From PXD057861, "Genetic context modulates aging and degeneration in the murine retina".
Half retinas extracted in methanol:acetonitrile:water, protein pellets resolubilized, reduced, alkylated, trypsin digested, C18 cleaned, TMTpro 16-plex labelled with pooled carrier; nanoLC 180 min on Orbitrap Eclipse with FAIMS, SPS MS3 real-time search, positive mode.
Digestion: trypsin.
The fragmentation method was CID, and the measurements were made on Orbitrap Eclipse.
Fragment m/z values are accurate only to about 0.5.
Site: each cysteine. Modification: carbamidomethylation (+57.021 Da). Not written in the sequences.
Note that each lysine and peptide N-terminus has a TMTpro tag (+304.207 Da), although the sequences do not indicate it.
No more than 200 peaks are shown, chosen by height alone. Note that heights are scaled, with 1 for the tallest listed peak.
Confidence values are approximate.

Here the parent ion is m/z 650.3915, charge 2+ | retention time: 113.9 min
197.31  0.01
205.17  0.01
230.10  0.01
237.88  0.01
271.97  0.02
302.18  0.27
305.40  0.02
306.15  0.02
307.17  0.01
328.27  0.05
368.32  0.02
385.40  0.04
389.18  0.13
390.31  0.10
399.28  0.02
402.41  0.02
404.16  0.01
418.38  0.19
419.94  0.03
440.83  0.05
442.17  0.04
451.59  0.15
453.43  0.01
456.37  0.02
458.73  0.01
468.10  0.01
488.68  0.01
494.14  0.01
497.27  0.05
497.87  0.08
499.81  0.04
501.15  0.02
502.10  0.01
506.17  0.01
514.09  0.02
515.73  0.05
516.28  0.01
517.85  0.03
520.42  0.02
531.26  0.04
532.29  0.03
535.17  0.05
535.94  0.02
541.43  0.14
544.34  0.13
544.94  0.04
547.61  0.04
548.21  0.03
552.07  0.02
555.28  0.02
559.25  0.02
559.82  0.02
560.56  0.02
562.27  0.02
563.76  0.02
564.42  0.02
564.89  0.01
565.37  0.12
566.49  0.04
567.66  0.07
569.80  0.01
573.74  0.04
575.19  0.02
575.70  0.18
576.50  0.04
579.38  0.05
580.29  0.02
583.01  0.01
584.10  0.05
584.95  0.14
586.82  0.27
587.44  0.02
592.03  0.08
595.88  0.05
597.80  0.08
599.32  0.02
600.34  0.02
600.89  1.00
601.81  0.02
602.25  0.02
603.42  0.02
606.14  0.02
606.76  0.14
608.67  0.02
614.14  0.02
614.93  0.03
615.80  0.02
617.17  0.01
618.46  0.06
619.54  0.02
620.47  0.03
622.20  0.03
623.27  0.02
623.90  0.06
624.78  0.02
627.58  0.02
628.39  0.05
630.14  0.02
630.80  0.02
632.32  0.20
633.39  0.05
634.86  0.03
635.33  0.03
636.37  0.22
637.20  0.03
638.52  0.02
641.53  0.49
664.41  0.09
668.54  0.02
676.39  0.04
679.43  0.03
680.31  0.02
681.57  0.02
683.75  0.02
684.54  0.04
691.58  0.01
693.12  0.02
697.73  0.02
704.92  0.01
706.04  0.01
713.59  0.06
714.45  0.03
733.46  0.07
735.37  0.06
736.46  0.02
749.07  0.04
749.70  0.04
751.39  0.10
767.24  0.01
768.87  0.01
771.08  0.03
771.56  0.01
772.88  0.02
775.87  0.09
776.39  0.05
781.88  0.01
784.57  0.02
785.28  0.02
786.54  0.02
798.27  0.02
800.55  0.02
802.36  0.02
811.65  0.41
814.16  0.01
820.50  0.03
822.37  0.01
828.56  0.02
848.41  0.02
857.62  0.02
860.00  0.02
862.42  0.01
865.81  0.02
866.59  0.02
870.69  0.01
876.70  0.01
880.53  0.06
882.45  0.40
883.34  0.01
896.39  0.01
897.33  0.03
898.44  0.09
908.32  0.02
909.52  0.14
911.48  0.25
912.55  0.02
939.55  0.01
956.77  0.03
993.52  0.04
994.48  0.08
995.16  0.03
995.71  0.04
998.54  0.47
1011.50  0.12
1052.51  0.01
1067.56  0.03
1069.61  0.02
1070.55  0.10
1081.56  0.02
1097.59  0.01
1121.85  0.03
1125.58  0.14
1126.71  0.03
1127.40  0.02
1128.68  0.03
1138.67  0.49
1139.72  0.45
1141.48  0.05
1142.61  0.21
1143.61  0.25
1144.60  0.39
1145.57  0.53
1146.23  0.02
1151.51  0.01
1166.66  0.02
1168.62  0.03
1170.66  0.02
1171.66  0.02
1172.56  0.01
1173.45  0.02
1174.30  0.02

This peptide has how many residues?
Residue count: 8.

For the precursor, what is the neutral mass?
Taking the proton mass 1.00728 off the m/z and then multiplying by 2 gives 1298.768 Da.

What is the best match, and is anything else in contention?
LFVSFLNR, near certain

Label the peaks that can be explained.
{"418.38": "b1+", "565.37": "b2+", "566.49": "b2+ isotope", "636.37": "y5+ or a3+", "641.53": "precursor-H2O++", "664.41": "b3+", "733.46": "b4-H2O+", "735.37": "y6+", "736.46": "y6+ isotope", "751.39": "b4+", "880.53": "b5-H2O+", "882.45": "y7+", "883.34": "y7+ isotope", "898.44": "b5+", "993.52": "b6-H2O+", "1011.50": "b6+", "1125.58": "b7+", "1126.71": "b7+ isotope"}

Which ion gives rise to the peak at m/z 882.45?
m/z 882.45 is due to y7+, that is, the last 7 residues (FVSFLNR), charge 1+.